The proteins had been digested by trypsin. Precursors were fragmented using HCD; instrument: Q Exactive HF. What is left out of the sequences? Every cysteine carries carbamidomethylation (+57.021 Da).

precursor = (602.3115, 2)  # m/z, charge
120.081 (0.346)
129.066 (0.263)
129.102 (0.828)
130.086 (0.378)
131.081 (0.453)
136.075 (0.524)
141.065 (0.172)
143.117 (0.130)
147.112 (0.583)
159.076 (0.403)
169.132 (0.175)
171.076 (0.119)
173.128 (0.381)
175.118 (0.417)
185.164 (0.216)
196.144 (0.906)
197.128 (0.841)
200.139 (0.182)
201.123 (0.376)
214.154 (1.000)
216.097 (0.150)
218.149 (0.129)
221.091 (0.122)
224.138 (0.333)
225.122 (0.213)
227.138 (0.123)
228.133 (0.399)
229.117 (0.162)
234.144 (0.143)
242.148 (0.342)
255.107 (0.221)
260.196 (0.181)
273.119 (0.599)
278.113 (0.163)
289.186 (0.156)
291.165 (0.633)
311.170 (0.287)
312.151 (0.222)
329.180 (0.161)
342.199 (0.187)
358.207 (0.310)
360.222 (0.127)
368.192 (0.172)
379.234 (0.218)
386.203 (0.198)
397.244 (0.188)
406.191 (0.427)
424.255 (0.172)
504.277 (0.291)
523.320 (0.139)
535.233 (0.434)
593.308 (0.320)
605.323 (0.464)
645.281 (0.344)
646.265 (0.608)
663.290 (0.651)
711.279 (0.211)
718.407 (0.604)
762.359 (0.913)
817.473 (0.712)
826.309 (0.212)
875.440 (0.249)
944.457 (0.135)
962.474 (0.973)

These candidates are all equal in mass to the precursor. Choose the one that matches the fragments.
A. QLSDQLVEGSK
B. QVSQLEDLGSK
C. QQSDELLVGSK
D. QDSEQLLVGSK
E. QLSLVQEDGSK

Option E: QLSLVQEDGSK.

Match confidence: confident
Peak assignments: 129.102 y1-H2O, 130.086 y1-NH3, 147.112 y1, 173.128 int. LS-CO, 200.139 int. VQ-CO, 201.123 int. LS, 214.154 a2, 224.138 b2-H2O, 225.122 b2-NH3, 228.133 int. VQ, 234.144 y2, 242.148 b2, 291.165 y3, 311.170 b3-H2O, 312.151 b3-NH3, 329.180 b3, 406.191 y4, 424.255 b4-H2O, 523.320 b5-H2O, 535.233 y5, 593.308 p-H2O(2+), 645.281 y6-H2O, 646.265 y6-NH3, 663.290 y6, 762.359 y7, 875.440 y8, 944.457 y9-H2O, 962.474 y9